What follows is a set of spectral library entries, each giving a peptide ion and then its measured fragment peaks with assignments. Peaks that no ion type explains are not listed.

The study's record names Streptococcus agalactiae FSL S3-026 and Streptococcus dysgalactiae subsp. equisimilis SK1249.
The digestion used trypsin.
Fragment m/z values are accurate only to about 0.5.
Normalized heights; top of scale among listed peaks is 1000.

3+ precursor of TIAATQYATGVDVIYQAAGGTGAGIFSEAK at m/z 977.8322
434.24,303(y(4)) 581.23,710(y(5)) 582.25,217(y(5) iso1) 694.47,227(y(6)) 749.40,180(b(7)) 751.40,1000(y(7))
752.37,407(y(7) iso1) 820.37,187(b(8)) 822.41,351(y(8)) 823.40,153(y(8) iso1) 879.47,894(y(9)) 880.44,467(y(9) iso1)
884.15,741(b(17) 2+) 948.07,712(b(19) 2+) 1037.56,522(y(11)) 1038.55,306(y(11) iso1) 1077.55,485(b(11)) 1078.64,280(b(11) iso1)
1091.82,521(y(23) 2+) 1094.55,678(y(12)) 1095.55,316(y(12) iso1) 1165.62,459(y(13)) 1166.82,264(y(13) iso1) 1173.85,148(y(24) 2+)
1176.35,683(b(25) 2+) 1237.86,205(y(25) 2+) 1249.89,521(b(26) 2+) 1404.79,189(b(14)) 1405.62,136(b(14) iso1)
Estimated probability: 99%

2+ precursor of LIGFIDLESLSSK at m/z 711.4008
321.14,180(y(3)) 403.25,195(a(4)) 431.28,318(b(4)) 432.30,115(b(4) iso1) 521.27,246(y(5)) 544.33,299(b(5))
545.40,96(b(5) iso1) 598.51,174(y(11) 2+) 650.36,293(y(6)) 651.44,136(y(6) iso1) 763.48,171(y(7)) 772.57,106(b(7))
878.48,639(y(8)) 879.51,285(y(8) iso1) 901.56,212(b(8)) 902.54,114(b(8) iso1) 991.53,583(y(9)) 992.54,306(y(9) iso1)
1101.65,157(b(10)) 1195.64,1000(y(11)) 1196.70,653(y(11) iso1)
Estimated probability: 99%

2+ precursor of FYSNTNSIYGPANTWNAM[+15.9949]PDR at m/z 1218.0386
387.29,69(y(3)) 534.29,74(y(4)) 605.39,79(y(5)) 613.33,59(b(5)) 719.41,126(y(6)) 720.37,59(y(6) iso1)
905.46,173(y(7)) 906.48,60(y(7) iso1) 910.44,221(b(8)-NH3) 911.53,93(b(8)-NH3 iso1) 927.48,109(b(8)) 928.48,63(b(8) iso1)
1006.51,138(y(8)) 1007.52,78(y(8) iso1) 1063.30,142(y(19) 2+) 1072.55,224(b(9)-H2O) 1073.50,372(b(9)-NH3) 1074.59,129(b(9)-NH3 iso1)
1090.62,156(b(9)) 1091.54,79(b(9) iso1) 1120.61,107(y(9)) 1121.62,93(y(9) iso1) 1129.61,137(b(10)-H2O) 1130.59,149(b(10)-NH3)
1131.64,61(b(10)-NH3 iso1) 1147.68,106(b(10)) 1288.60,386(y(11)) 1289.66,203(y(11) iso1) 1328.60,82(y(12)-NH3) 1345.64,1000(y(12))
1346.63,692(y(12) iso1) 1429.75,111(b(13)) 1430.82,52(b(13) iso1) 1490.72,57(y(13)-H2O) 1508.69,788(y(13)) 1509.69,768(y(13) iso1)
1621.76,104(y(14)) 1622.88,107(y(14) iso1) 1708.83,85(y(15)) 1709.85,65(y(15) iso1) 1716.86,50(b(15)) 1822.85,54(y(16))
1823.82,57(y(16) iso1) 1901.90,47(b(17))
Estimated probability: 99%

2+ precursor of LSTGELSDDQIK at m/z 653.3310
260.19,32(y(2)) 284.24,84(b(3)-H2O) 388.29,55(y(3)) 470.24,169(b(5)-H2O) 488.26,228(b(5)) 489.26,31(b(5) iso1)
503.23,177(y(4)) 504.35,51(y(4) iso1) 544.47,1000(y(10)-H2O 2+) 553.46,985(y(10) 2+) 583.28,132(b(6)-H2O) 584.37,44(b(6)-H2O iso1)
601.31,301(b(6)) 602.41,96(b(6) iso1) 618.27,295(y(5)) 619.32,108(y(5) iso1) 644.43,705(p-H2O 2+) 670.46,62(b(7)-H2O)
705.36,795(y(6)) 706.38,277(y(6) iso1) 803.33,137(b(8)) 804.32,33(b(8) iso1) 818.45,587(y(7)) 819.45,265(y(7) iso1)
918.42,70(b(9)) 919.35,28(b(9) iso1) 947.52,114(y(8)) 948.50,63(y(8) iso1) 1004.55,211(y(9)) 1005.50,116(y(9) iso1)
1105.51,166(y(10)) 1106.54,117(y(10) iso1) 1141.54,70(b(11)-H2O) 1159.55,150(b(11)) 1160.54,76(b(11) iso1)
Estimated probability: 99%